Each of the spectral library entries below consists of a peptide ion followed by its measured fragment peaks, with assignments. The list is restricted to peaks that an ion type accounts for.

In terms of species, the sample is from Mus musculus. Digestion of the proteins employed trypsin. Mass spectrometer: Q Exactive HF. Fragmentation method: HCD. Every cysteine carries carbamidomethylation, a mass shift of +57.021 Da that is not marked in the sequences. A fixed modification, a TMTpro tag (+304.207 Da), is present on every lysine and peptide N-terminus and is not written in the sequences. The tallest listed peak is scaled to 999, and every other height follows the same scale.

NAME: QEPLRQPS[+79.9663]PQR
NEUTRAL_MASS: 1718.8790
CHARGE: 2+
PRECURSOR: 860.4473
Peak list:
x=157.109 y=43 <y1-H2O+>
x=175.119 y=261 <y1+>
x=226.119 y=87 <int QP>
x=305.214 y=86 <whole tag>
x=383.204 y=39 <y3-NH3+>
x=400.231 y=229 <y3+>
x=405.278 y=47 <a1+>
x=433.273 y=196 <b1+>
x=530.804 y=118 <y9-H3PO4++>
x=534.321 y=52 <a2+>
x=562.316 y=212 <b2+>
x=566.305 y=162 <y5-H3PO4+>
x=694.365 y=41 <y6-H3PO4+>
x=772.453 y=44 <b4+>
x=811.460 y=999 <precursor-H3PO4++>
x=928.554 y=100 <b5+>
x=1028.618 y=75 <a6+>
x=1039.586 y=59 <b6-NH3+>
x=1056.612 y=52 <b6+>
x=1060.601 y=44 <y9-H3PO4+>
x=1222.687 y=109 <b8-H3PO4+>
Match confidence: 0.99

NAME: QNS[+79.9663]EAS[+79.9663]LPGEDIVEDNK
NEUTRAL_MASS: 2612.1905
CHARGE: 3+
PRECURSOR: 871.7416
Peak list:
x=284.124 y=287 <int PGE>
x=302.099 y=77 <int GED>
x=305.215 y=195 <whole tag>
x=399.151 y=999 <int PGED>
x=433.274 y=78 <b1+>
x=451.320 y=285 <y1+>
x=512.236 y=106 <int PGEDI>
x=547.317 y=130 <b2+>
x=548.337 y=33 <y2-NH3+>
x=565.364 y=260 <y2+>
x=611.304 y=37 <int PGEDIV>
x=616.339 y=108 <b3-H3PO4+>
x=680.391 y=234 <y3+>
x=745.381 y=184 <b4-H3PO4+>
x=791.420 y=71 <y4-H2O+>
x=809.434 y=217 <y4+>
x=816.417 y=105 <b5-H3PO4+>
x=908.502 y=131 <y5+>
x=914.395 y=67 <b5+>
x=983.416 y=104 <b6-H3PO4+>
x=1096.501 y=237 <b7-H3PO4+>
Match confidence: 0.99

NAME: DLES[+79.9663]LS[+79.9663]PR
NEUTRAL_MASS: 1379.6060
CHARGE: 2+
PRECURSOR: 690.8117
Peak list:
x=157.109 y=24 <y1-H2O+>
x=158.093 y=59 <y1-NH3+>
x=175.119 y=374 <y1+>
x=254.162 y=66 <y2-H2O+>
x=255.146 y=113 <y2-NH3+>
x=272.172 y=999 <y2+>
x=305.215 y=36 <whole tag>
x=341.194 y=87 <y3-H3PO4+>
x=420.242 y=436 <b1+>
x=454.278 y=184 <y4-H3PO4+>
x=505.331 y=30 <a2+>
x=533.326 y=138 <b2+>
x=634.374 y=38 <a3+>
x=662.369 y=200 <b3+>
x=731.391 y=132 <b4-H3PO4+>
x=844.476 y=42 <b5-H3PO4+>
Match confidence: 0.99

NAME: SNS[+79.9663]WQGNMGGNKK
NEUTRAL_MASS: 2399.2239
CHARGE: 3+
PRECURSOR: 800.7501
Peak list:
x=159.092 y=154 <imm. W>
x=305.215 y=835 <whole tag>
x=364.252 y=178 <a1+>
x=392.247 y=604 <b1+>
x=451.321 y=897 <y1+>
x=478.295 y=166 <a2+>
x=488.280 y=131 <b2-H2O+>
x=506.290 y=615 <b2+>
x=556.359 y=201 <y5++>
x=575.312 y=999 <b3-H3PO4+>
x=621.879 y=92 <y6++>
x=707.411 y=136 <y8++>
x=761.391 y=366 <b4-H3PO4+>
x=768.090 y=135 <precursor-H3PO4+++>
x=883.622 y=157 <y2+>
x=889.451 y=293 <b5-H3PO4+>
x=997.666 y=96 <y3+>
x=1054.690 y=102 <y4+>
x=1060.516 y=209 <b7-H3PO4+>
x=1111.710 y=310 <y5+>
x=1191.553 y=106 <b8-H3PO4+>
x=1242.748 y=108 <y6+>
x=1413.817 y=191 <y8+>
Match confidence: 0.99